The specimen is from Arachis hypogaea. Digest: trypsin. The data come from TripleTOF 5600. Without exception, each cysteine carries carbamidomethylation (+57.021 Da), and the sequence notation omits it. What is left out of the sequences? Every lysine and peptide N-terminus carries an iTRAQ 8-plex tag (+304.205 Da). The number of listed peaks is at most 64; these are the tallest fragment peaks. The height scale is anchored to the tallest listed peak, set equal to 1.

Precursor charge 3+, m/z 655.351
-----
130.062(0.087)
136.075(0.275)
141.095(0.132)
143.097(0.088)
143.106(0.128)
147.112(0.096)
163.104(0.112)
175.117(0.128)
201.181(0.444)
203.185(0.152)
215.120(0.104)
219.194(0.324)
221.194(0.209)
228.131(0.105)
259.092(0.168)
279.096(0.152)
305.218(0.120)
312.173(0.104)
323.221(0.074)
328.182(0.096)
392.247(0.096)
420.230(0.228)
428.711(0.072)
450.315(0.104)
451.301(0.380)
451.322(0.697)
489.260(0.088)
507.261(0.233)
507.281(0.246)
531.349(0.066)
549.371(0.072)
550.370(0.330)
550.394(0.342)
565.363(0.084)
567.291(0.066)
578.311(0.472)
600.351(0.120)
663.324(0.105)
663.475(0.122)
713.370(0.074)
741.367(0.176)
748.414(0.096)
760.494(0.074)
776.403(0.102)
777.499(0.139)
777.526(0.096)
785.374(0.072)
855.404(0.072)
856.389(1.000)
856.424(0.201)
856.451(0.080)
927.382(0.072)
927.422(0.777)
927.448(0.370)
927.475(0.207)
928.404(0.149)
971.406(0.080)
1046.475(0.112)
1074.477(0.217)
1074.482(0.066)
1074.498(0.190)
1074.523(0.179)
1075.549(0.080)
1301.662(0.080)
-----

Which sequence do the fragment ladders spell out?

Neutral precursor mass: 1963.031 Da, from m/z 655.351 at charge 3+.

In the y series, reading runs from the C-terminus and begins at water plus a proton (19.018):
y1 451.322: +432.304 = K(+304.21)
y2 550.394: +99.072 = V
y3 663.475: +113.081 = L/I
y4 777.526: +114.051 = N
Last y ion to whole peptide (MH+): 1186.51 = a gap (residues unknown)

b series, read from the N-terminus, beginning at a proton (1.007):
b1 392.247: +391.240 = S with the terminal +304.21
b2 507.281: +115.034 = D
b3 578.311: +71.030 = A
b4 741.367: +163.056 = Y
b5 856.389: +115.022 = D
b7 1074.498: +218.109 = tentatively A + F, order unknown

Between the cleavages of b 1074.498 and y 777.526, by the precursor mass: 113.02 = L/I

So far the sequence reads SDAYD[218.109 Da]LNLVK, with masses in place of the unread parts. I and L are not distinguished.

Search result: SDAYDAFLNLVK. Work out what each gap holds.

- AF: calculated 218.106, observed 218.109
Total: 1963.088 Da calculated, 1963.031 Da from the precursor.

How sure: almost certain, 99%
What each peak is:
136.075,Imm-Y
392.247,b1
451.322,y1
489.260,b2-H2O
507.281,b2
550.394,y2
578.311,b3
663.475,y3
741.367,b4
760.494,y4-NH3
777.526,y4
856.389,b5
927.448,b6
1074.498,b7
1301.662,b9